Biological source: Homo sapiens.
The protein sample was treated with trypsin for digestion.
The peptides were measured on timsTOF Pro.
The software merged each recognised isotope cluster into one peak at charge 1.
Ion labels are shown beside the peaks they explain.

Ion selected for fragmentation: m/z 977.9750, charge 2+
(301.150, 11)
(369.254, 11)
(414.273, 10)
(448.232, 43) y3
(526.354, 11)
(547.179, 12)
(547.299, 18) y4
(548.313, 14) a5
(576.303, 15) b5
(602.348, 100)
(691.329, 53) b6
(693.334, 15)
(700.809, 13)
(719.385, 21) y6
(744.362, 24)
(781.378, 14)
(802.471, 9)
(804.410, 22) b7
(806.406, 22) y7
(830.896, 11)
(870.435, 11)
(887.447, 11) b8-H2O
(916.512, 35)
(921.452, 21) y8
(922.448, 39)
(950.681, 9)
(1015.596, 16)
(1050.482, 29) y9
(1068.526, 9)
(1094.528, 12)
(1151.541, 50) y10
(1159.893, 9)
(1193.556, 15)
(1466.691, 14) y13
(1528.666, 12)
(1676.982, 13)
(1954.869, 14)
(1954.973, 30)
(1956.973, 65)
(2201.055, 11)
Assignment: EVIFSDITEN[+0.9840]SATVSWR
How sure: 99%
PTMs: deamidation on N10
Elemental formula: C86H131N21O31
Theoretical neutral mass: 1953.9320 Da
Explained intensity: 38%
Backbone bonds with an ion: 10 of 16
Organism: Homo sapiens
Stretches of unproven order: E1-F4, A12-T13, S15-R17